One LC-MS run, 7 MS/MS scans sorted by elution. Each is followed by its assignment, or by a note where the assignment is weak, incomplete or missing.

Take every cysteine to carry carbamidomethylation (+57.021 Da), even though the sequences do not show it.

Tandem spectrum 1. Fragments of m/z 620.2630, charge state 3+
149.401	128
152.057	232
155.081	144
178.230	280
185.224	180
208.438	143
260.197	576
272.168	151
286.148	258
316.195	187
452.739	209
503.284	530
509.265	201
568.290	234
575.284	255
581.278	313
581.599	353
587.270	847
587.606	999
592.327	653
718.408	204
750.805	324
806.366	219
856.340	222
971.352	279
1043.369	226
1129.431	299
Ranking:
#1 ERPES(ph)CDDASKGGELK at M+1 [98%]
Modified residues: phosphorylation on S5; Formula: C70H117N22O33PS; Cleavages seen: 7 of 15; Taxon: Mus musculus; Residues the ladder does not order: E1-R2, P3-D7, D8-A9, G12-E14
Fragment ions: 260.197 y2, 286.148 b2, 316.195 y6(2+), 452.739 y9(2+), 503.284 y5, 581.278 b5-98, 587.270 p-98(3+), 587.606 p-98(3+) iso1, 718.408 y7, 750.805 b14-98(2+), 856.340 b15(2+), 971.352 b8-98, 1129.431 b10-98

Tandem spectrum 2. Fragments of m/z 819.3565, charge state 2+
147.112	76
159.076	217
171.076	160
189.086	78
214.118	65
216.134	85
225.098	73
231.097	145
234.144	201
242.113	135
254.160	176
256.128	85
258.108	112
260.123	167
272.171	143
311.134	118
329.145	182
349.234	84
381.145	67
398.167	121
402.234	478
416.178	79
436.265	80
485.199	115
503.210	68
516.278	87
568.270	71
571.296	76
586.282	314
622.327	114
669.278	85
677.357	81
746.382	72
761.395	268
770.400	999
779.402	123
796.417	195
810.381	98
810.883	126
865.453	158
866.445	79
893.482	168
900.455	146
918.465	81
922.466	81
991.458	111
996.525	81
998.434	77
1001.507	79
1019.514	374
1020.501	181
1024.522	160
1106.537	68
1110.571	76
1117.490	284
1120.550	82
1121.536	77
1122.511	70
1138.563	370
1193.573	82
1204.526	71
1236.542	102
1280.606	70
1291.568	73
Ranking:
#1 SATSSSPGS(ph)PIHSLET [70%]
#2 SATSSSPGS(ph)PLHSLET [30%]
Fragment ions under the best match: 159.076 b2, 231.097 y2-18, 242.113 b3-18, 260.123 b3, 329.145 b4-18, 416.178 b5-18, 503.210 b6-18, 568.270 y5-18, 586.282 y5, 669.278 internal PGS(ph)PIH, 677.357 internal PIHSLE, 796.417 y7, 922.466 y9-98, 1019.514 y10-98, 1106.537 y11-98, 1117.490 y10, 1193.573 y12-98, 1204.526 y11, 1280.606 y13-98

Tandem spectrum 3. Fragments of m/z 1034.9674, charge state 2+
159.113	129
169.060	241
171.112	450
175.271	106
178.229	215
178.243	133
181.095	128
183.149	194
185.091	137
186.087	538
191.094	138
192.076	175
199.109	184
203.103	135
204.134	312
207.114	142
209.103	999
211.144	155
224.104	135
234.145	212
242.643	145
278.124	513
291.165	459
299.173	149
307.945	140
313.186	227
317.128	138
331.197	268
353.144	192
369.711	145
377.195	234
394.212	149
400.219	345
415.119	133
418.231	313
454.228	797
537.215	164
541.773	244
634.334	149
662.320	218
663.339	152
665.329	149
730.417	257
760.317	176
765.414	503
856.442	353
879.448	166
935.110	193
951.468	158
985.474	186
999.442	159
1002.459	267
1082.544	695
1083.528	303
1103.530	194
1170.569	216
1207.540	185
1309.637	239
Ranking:
#1 AHS(ph)VN(deam)GITEEANPTIYSGK [90%]
Modified residues: phosphorylation on S3 and deamidation on N5; Formula: C85H134N23O35P; Error: +2.5 ppm; Cleavages seen: 8 of 18; Taxon: Mus musculus; Residues the ladder does not order: S3-I7, T8-A11, P13-I15, G18-K19
Fragment ions: 191.094 b2-18, 204.134 y2, 209.103 b2, 278.124 b3-98, 291.165 y3, 377.195 b4-98, 454.228 y4, 662.320 b7-98, 765.414 y7, 879.448 y8, 999.442 y18(2+), 1309.637 y12

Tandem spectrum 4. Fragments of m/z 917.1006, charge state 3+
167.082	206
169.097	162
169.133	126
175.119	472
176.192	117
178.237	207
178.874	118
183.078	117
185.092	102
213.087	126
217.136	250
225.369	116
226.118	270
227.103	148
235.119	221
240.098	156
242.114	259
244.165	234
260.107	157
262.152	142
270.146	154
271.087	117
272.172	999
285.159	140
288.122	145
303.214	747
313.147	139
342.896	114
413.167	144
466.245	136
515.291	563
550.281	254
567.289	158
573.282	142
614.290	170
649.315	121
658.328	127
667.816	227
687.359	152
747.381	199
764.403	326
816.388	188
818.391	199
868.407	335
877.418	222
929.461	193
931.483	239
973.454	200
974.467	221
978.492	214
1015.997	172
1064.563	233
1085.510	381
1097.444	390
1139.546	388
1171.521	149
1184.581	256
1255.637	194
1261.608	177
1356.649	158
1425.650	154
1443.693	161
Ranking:
#1 EPPEIHRAGMVPSRSCPS(ph)ITHGPR at M+1 [25%]
#2 EPPEIHRAGMVPS(ph)RSCPSITHGPR at M+1 [15%]
#3 EPPEIHRAGMVPSRS(ph)CPSITHGPR at M+1 [15%]
#4 EPPEIHRAGMVPSRSCPSIT(ph)HGPR at M+1 [5%]
Fragment ions under the best match: 175.119 y1, 227.103 b2, 260.107 internal AGM, 272.172 y2, 466.245 y4, 550.281 y5-17, 567.289 y5, 649.315 b12-17(2+), 1139.546 y20-18(2+), 1261.608 y22(2+)

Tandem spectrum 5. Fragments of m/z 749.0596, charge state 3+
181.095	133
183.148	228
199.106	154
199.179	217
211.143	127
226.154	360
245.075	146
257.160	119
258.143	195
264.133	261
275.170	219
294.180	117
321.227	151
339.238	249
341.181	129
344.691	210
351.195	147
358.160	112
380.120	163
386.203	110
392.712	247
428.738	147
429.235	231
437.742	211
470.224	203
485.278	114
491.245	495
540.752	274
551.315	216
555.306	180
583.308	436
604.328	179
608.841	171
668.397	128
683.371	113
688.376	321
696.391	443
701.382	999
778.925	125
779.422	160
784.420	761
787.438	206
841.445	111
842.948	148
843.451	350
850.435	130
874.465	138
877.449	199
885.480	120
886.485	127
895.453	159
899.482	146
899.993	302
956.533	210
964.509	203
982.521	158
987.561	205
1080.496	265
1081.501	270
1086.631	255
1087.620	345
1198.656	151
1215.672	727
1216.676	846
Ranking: no peptide assigned

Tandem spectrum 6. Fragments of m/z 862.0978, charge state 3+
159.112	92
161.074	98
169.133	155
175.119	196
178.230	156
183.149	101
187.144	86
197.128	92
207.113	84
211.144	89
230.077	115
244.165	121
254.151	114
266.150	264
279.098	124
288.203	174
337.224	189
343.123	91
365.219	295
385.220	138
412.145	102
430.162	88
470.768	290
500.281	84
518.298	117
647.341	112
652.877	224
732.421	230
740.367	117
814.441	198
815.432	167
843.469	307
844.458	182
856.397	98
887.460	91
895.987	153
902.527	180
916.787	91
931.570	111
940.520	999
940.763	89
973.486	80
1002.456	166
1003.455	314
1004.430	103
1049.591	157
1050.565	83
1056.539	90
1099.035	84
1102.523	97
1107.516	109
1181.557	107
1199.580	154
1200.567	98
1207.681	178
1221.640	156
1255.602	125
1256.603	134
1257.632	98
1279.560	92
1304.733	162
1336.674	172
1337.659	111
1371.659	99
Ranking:
#1 SVATGPM(ox)T(ph)PQAAAPPAVPPVFPEVR at M+1 [45%]
#2 S(ph)VATGPM(ox)TPQAAAPPAVPPVFPEVR at M+1 [30%]
#3 SVAT(ph)GPM(ox)TPQAAAPPAVPPVFPEVR at M+1 [15%]
Taxon: Mus musculus
Fragment ions under the best match: 159.112 a2, 175.119 y1, 266.150 internal APP, 365.219 internal PPAV, 385.220 y3-18, 470.768 y8(2+), 500.281 y4, 647.341 y5, 652.877 y12(2+), 814.441 y16-18(2+), 843.469 y7, 940.520 y8, 1181.557 b13-98, 1207.681 y11, 1304.733 y12

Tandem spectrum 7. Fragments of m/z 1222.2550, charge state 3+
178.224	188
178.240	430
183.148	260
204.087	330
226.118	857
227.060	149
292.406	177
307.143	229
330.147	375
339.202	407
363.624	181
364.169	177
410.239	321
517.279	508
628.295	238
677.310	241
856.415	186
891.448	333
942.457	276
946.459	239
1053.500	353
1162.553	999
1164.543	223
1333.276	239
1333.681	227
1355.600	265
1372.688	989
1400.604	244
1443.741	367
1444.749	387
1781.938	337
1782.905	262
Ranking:
#1 S(ph)PSVSPDRGSTPTSPYSVPQIAPLPSSTLCPICK at M+1 [40%]
#2 SPSVS(ph)PDRGSTPTSPYSVPQIAPLPSSTLCPICK at M+1 [30%]
#3 SPS(ph)VSPDRGSTPTSPYSVPQIAPLPSSTLCPICK at M+1 [5%]
#4 SPSVSPDRGST(ph)PTSPYSVPQIAPLPSSTLCPICK at M+1 [5%]
Fragment ions under the best match: 307.143 y2, 339.202 internal PQI, 410.239 internal PQIA, 517.279 y4, 677.310 y5, 891.448 y7, 1053.500 b11-98, 1162.553 y10, 1372.688 y12, 1443.741 y13, 1444.749 y13 iso1, 1781.938 y16

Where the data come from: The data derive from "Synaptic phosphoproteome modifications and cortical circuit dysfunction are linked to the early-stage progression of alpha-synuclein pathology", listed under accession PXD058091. Species sampled: Mus musculus. Recorded for this sample: strain: C57; material: sensorimotor cortex homogenate; treatment: alpha-synuclein preformed fibrils; time: 3 months post-injection; extract: phosphopeptide enrichment (PolyMAC). Enzymatic digestion was performed using trypsin. Measured on Orbitrap Fusion Lumos (HCD).